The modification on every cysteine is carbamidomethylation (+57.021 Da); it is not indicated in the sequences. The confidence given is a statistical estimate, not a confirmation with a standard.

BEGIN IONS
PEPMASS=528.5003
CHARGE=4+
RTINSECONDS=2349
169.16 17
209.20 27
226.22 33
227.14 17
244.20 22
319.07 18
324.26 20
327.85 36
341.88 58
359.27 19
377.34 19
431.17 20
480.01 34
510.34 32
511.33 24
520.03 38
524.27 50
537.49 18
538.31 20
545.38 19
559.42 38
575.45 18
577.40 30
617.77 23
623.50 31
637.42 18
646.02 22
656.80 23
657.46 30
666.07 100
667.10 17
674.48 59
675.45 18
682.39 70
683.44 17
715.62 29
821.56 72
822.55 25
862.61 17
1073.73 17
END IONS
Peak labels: 559.42 y5 | 674.48 y6 | 821.56 y7 | 1073.73 y9 | 537.49 y9 2+ | 666.07 y12 2+ | 715.62 y13 2+ | 623.50 y17 3+ | 244.20 b2 | 359.27 b3 | 545.38 b5 | 682.39 b6 | 341.88 b6 2+ | 520.03 b10 2+ | 577.40 b11 2+ | 646.02 b12 2+ | 431.17 b12 3+ | 862.61 b16 2+ | 575.45 b16 3+ | 226.22 b2-H2O | 480.01 y8 2+ or b13 3+ | 524.27 parent-H2O 4+ | 675.45 y6 M+1 | 683.44 b6 M+1 | 822.55 y7 M+1
Peptide matches:
- DKDGEHVGTVDHFDGNQLK (high)
Monoisotopic mass: 2109.9716 Da | Error: +0.3 ppm | Matched intensity: 72% | Bond coverage: 11 of 18 | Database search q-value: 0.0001 | Source protein: DUF2171 domain-containing protein (DR_1261, Q9RUW9) | Location: 28-46 | Organism: Deinococcus radiodurans | Order taken from the database: D1-K2, G4-E5, G8-V10, G15-N16, Q17-K19

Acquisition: The digest was prepared with trypsin. Fragmentation was carried out by HCD. Fragment m/z values are accurate only to about 0.5.